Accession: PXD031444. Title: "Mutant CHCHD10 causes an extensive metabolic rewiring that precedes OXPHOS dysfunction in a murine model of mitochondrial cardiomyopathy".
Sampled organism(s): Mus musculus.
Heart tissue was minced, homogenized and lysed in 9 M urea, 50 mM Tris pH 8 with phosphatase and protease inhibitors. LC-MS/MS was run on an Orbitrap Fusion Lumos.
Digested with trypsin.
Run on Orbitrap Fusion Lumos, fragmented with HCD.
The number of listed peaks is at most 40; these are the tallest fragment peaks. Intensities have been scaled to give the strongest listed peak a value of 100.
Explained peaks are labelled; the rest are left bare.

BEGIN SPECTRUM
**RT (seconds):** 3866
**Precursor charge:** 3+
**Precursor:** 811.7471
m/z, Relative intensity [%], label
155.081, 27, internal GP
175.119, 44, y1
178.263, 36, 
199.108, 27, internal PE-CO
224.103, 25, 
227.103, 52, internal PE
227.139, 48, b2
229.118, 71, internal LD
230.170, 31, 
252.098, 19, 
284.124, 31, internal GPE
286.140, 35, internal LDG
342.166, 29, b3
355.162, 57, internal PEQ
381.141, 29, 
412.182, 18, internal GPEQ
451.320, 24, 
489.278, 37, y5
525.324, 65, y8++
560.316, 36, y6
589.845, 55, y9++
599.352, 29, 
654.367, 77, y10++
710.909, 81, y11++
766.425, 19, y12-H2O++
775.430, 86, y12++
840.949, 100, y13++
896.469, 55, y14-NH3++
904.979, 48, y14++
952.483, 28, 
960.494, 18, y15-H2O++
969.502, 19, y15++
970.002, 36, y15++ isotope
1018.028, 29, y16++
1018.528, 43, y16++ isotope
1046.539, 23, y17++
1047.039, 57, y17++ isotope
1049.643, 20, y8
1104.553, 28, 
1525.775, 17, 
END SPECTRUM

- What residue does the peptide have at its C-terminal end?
  R = arginine.

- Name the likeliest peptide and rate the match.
  (+42.01)-ALDGPEQMELEEGK(+304.21)AGSGLR, probability 99%

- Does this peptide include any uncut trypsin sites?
  Total missed: 1 (after K14).